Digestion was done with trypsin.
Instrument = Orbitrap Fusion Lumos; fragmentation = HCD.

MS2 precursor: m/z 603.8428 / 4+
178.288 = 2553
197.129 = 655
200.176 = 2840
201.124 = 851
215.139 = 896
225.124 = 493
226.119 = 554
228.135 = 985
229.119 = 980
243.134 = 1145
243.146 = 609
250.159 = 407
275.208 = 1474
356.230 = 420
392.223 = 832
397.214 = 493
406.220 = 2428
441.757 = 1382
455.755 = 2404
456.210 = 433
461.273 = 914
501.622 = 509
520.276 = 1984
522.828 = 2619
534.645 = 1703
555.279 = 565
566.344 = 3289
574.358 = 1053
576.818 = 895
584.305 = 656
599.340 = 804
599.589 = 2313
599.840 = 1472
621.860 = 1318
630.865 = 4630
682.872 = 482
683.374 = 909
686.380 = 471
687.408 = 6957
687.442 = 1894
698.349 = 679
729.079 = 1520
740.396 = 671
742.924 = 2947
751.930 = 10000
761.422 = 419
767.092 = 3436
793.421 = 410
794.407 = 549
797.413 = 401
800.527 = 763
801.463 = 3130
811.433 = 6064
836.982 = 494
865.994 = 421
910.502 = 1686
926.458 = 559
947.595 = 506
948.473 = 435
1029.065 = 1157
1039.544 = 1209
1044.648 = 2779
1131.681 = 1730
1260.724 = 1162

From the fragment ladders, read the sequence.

Neutral mass 2411.342 Da (precursor m/z 603.8428, 4+).

y series from the C-terminal end, starting value H2O + H+ (19.018):
y2 275.208: +256.190 = tentatively K + K
y? 461.273: +186.065 = perhaps W, or A + D, or E + G (order unknown)
y? 574.358: +113.085 = L/I
y? 687.442: +113.084 = L/I
y? 800.527: +113.085 = L/I
y? 947.595: +147.068 = F
y? 1044.648: +97.053 = P
y? 1131.681: +87.033 = S
y? 1260.724: +129.043 = E
Last y ion to whole peptide (MH+): 1151.63 = a gap that this step does not resolve

b ladder (N-terminus first), start = proton (1.007):
b2 228.135: +227.128 = perhaps A + R, or L/I + N, or Q + V (order unknown)
b3 356.230: +128.095 = K
b? 683.374: +327.144 = a gap that this step does not resolve
b? 740.396: +57.022 = G
b? 811.433: +71.037 = A
b? 910.502: +99.069 = V
b? 1039.544: +129.042 = E

Given the precursor mass, the b ion at 1039.544 and the y ion at 1260.724 break bonds that are 113.09 apart: L/I

These steps get as far as [227.128]K[327.144]GAVELESPFLLL[186.065][256.190], leaving the gaps open. Any L could be I.

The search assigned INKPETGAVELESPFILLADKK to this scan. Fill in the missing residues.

IN weighs 227.127, for the gap of 227.128.
PET weighs 327.143, for the gap of 327.144.
AD weighs 186.064, for the gap of 186.065.
KK weighs 256.190, for the gap of 256.190.
The peptide's calculated mass is 2411.331 Da.

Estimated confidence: 99%
Ions assigned: 201.124 is int(VE-28), 215.139 is int(EL-28), 225.124 is int(EL-18), 228.135 is b2, 229.119 is int(VE), 243.134 is int(EL), 243.146 is int(NK), 275.208 is y2, 356.230 is b3, 397.214 is b8-18^2, 406.220 is b8^2, 455.755 is b9^2, 456.210 is int(PETGA), 461.273 is y4, 501.622 is y13^3, 520.276 is b10^2, 522.828 is y9^2, 534.645 is y14^3, 555.279 is int(PETGAV), 566.344 is y10^2, 574.358 is y5, 576.818 is b11^2, 599.340 is prec-18^4, 599.589 is prec-17^4, 599.840 is prec-17^4 M+1, 621.860 is y11-18^2, 630.865 is y11^2, 683.374 is b6, 686.380 is y19^3, 687.408 is y12^2, 687.442 is y6, 729.079 is y20^3, 740.396 is b7, 742.924 is y13-18^2, 751.930 is y13^2, 767.092 is y21^3, 793.421 is b8-18, 794.407 is b8-17, 800.527 is y7, 801.463 is y14^2, 811.433 is b8, 836.982 is y15^2, 910.502 is b9, 947.595 is y8, 1029.065 is y19^2, 1039.544 is b10, 1044.648 is y9, 1131.681 is y10, 1260.724 is y11